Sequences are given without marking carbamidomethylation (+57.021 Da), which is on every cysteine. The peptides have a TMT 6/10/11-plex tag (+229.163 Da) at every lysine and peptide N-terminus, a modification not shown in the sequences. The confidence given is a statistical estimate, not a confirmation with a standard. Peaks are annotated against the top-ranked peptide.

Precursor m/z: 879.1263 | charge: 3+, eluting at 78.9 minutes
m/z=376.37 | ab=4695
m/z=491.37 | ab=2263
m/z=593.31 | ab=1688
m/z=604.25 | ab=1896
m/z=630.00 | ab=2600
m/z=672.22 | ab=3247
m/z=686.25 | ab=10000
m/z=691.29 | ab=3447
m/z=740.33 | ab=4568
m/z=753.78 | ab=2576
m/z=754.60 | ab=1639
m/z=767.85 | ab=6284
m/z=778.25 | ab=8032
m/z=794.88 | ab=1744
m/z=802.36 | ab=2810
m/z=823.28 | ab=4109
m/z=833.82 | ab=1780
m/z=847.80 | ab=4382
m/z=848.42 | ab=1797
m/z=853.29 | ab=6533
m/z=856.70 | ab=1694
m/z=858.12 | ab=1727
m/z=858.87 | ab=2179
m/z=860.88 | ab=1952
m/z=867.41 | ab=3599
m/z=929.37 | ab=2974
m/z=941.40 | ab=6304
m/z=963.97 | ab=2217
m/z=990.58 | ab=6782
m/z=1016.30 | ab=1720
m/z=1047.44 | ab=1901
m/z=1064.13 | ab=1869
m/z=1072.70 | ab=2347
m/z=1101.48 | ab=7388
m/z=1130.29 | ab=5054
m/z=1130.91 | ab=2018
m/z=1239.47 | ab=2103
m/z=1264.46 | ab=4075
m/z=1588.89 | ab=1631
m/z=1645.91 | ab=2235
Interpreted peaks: y1 376.37; y2 491.37; b3 593.31; y3 604.25; b9^2+ 630.00; b10^2+ 686.25; y4 691.29; b4 740.33; b11^2+ 767.85; y5 778.25; y11^2+ 794.88; y12^2+ 823.28; b12^2+ 847.80; b5 853.29; b13^2+ 929.37; y6 941.40; b14-18^2+ 963.97; b6 990.58; b15^2+ 1016.30; b7 1047.44; b16-18^2+ 1064.13; y7 1101.48; b17^2+ 1130.29; y8 1264.46; y11 1588.89; y12 1645.91
Best match: SLYFIHGPNLYCYSSIDK [99%]
PTMs: only the fixed ones | Molecular formula: C117[13C]8H185N25[15N]2O33S | Calculated monoisotopic mass: 2634.3558 Da | Share of listed intensity explained: 77% | Bonds covered: 14 of 17 | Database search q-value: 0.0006 | Taxon: Mus musculus | Order taken from the database: S1-Y3, P8-N9

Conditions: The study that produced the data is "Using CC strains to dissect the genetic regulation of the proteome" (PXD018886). Taxonomy: Mus musculus. Experimental condition: material: liver; strain: Collaborative Cross inbred strains (mixed); mixed: 10 Collaborative Cross mice of both sexes plus pooled reference channel. Protease: trypsin. Instrument: Orbitrap Fusion Lumos, CID. Low-resolution MS/MS; allow 0.5 m/z on fragment masses.